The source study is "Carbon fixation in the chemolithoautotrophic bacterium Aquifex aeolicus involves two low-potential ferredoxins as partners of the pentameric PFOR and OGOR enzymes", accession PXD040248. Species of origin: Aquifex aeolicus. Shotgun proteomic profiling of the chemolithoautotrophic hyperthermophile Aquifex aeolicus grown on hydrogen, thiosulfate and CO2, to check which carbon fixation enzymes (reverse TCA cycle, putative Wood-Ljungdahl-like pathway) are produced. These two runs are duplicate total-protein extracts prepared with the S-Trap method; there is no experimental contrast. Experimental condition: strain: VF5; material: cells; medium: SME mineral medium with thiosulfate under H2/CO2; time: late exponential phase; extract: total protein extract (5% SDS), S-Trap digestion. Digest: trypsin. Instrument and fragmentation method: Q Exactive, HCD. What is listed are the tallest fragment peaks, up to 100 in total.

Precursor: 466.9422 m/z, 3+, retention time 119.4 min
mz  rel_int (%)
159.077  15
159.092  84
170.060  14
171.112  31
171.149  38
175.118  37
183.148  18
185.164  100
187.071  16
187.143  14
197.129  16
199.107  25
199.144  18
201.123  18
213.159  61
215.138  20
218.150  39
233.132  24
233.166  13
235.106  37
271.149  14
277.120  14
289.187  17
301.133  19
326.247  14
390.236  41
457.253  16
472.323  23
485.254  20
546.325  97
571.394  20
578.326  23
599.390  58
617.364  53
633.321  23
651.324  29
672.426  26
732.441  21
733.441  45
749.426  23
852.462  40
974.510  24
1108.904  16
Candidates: {"IVIVGGGWAGVTAAK": "99%"}
Mods: none
Elemental formula: C65H107N17O17
Precursor mass error: +1.2 ppm
Explained intensity: 43%
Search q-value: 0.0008
Species: Aquifex aeolicus
Precursor neutral mass: 1397.805 Da
Matched peaks:
- y2, 218.150
- y3, 289.187
- y4, 390.236
- y6, 546.325
- y7, 617.364
- y11, 974.510
- b2, 213.159
- b3, 326.247
- y2-NH3, 201.123
- a2, 185.164
- internal GGW, 301.133
- imm(W), 159.092